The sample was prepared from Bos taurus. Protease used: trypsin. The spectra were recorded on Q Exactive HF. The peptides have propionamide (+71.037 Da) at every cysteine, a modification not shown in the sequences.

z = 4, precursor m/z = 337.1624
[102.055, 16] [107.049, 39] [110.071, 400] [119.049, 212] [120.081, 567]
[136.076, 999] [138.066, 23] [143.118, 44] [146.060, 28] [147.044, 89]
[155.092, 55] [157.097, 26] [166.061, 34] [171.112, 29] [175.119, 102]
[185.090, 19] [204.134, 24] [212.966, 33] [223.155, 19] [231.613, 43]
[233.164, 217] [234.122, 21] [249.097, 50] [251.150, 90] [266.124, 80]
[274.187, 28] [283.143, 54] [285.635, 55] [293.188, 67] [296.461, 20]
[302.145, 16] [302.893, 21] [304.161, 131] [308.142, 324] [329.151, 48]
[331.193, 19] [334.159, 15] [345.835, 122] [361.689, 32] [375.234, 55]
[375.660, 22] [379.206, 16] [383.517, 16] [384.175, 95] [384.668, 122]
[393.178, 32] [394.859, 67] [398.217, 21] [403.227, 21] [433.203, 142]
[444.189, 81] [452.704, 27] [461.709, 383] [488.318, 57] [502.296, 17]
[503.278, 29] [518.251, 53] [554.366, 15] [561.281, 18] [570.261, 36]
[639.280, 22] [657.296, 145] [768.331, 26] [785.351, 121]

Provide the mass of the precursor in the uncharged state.
The value is 1344.620 Da, the product of (m/z − 1.00728) and 4.

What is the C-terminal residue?
The residue is arginine (R).

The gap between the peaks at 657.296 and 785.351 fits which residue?
The gap is 128.055, which matches glutamine (Q), residue mass 128.059.

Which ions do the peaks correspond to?
102.055 is immonium E | 110.071 is immonium H | 120.081 is immonium F | 136.076 is immonium Y | 175.119 is y1 | 223.155 is internal LH-CO | 251.150 is internal LH | 266.124 is internal HQ | 283.143 is a2 | 285.635 is y4^2+ | 304.161 is y2 | 308.142 is y7^3+ | 329.151 is y5^2+ | 345.835 is y8^3+ | 379.206 is internal LHQ | 384.175 is y6-H2O^2+ | 384.668 is y6-NH3^2+ | 393.178 is y6^2+ | 394.859 is y9^3+ | 398.217 is internal FLH | 433.203 is y3 | 452.704 is y7-H2O^2+ | 461.709 is y7^2+ | 518.251 is y8^2+ | 561.281 is b4 | 570.261 is y4 | 639.280 is y5-H2O | 657.296 is y5 | 768.331 is y6-NH3 | 785.351 is y6

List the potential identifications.
YFLHQSHEER
How sure: 0.99
Competing matches: none

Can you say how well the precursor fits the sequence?
theoretical_mz=337.1626; error=-0.4 ppm.

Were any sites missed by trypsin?
No missed sites.

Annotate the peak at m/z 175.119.
The peak at m/z 175.119 is the ion y1, which here means the last residue (R), charge 1+.